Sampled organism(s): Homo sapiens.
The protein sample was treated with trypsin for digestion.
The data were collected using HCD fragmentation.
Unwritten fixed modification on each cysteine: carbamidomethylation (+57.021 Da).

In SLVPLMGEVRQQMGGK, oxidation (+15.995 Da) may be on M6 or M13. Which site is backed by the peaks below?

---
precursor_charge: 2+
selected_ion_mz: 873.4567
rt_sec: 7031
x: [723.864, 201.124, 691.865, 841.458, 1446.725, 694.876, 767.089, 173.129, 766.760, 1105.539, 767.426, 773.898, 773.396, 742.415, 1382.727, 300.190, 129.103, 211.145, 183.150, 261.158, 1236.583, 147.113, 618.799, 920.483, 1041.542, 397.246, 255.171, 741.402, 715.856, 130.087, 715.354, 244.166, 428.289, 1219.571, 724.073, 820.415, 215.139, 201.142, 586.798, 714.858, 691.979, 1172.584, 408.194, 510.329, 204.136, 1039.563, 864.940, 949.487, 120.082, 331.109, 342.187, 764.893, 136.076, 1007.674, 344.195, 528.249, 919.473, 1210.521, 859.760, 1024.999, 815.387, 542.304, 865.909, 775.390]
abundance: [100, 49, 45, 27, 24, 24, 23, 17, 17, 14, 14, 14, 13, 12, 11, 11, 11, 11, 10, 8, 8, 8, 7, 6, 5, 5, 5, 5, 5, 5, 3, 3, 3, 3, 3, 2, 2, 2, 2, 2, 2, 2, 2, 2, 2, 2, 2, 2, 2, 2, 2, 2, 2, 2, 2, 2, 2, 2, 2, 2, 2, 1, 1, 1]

Ion evidence (y4 at 408.194, y7 at 820.415 and y10 at 1105.539) fits M13, not M6. Result: site M13, SLVPLMGEVRQQM(+15.99)GGK.

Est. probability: 99%
Fragment assignments: 129.103 -> y1-H2O; 130.087 -> y1-NH3; 147.113 -> y1; 173.129 -> a2; 183.150 -> int PL-CO; 201.124 -> b2; 204.136 -> y2; 211.145 -> int PL; 261.158 -> y3; 300.190 -> b3; 342.187 -> int PLM; 344.195 -> y4-CH4SO; 397.246 -> b4; 408.194 -> y4; 510.329 -> b5; 528.249 -> int PLMGE; 586.798 -> y11-CH4SO++; 618.799 -> y11++; 691.865 -> y13-CH4SO++; 714.858 -> y13-H2O++; 715.354 -> y13-NH3++; 723.864 -> y13++; 741.402 -> y14-CH4SO++; 764.893 -> y14-NH3++; 773.396 -> y14++; 773.898 -> y14++ 13C; 820.415 -> y7; 841.458 -> precursor-CH4SO++; 864.940 -> precursor-NH3++; 919.473 -> y8; 1041.542 -> y10-CH4SO; 1105.539 -> y10; 1172.584 -> y11-CH4SO; 1219.571 -> y11-NH3; 1236.583 -> y11; 1382.727 -> y13-CH4SO; 1446.725 -> y13